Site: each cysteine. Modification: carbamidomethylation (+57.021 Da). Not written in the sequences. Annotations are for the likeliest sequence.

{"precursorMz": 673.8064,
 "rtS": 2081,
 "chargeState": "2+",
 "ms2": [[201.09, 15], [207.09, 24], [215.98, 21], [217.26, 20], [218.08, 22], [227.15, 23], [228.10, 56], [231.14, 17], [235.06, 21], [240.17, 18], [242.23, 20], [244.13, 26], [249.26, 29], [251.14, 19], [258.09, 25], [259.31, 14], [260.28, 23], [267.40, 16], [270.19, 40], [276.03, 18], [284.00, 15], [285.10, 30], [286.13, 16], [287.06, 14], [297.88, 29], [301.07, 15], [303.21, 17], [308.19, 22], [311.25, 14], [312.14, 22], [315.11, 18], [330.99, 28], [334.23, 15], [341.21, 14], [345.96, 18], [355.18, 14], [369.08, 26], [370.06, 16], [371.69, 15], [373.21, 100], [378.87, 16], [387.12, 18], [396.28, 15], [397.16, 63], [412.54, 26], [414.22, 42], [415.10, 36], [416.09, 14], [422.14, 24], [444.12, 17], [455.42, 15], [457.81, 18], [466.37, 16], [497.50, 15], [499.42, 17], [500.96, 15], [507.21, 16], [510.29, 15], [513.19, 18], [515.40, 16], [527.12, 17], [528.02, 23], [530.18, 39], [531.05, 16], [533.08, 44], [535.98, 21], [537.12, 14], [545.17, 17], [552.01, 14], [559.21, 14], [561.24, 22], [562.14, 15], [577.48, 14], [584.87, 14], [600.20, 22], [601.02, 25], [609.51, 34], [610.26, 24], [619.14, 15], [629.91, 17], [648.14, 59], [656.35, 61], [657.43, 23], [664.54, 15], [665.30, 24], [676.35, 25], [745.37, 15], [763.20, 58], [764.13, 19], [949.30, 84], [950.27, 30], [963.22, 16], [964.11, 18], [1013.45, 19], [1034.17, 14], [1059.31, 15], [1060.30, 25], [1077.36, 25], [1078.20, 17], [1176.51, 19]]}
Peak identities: {"276.03": "y2", "373.21": "y3", "533.08": "y4", "648.14": "y5", "763.20": "y6", "949.30": "y7", "1077.36": "y8", "1176.51": "y9", "270.19": "b3", "242.23": "a3", "764.13": "y6 iso1", "950.27": "y7 iso1", "1078.20": "y8 iso1"}
Shortlist: {"GLVQWDDCPEK": "high, 99%"}
PTMs: only the fixed ones | Monoisotopic mass: 1345.5973 Da | From protein: Uncharacterized HTH-type transcriptional regulator YdgG (ydgG, P96705) | Residues: 80-90 | Residues the ladder does not order: G1-L2, E10-K11

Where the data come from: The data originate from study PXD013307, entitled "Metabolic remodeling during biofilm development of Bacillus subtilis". Sample from Bacillus subtilis subsp. subtilis NCIB 3610 = ATCC 6051 = DSM 10. Sample conditions: strain: NCIB 3610; material: pellicle biofilm cells; time: 28 h. The protease here was trypsin. Dissociation method: HCD. Fragment masses are of low resolution, good to about 0.5 m/z.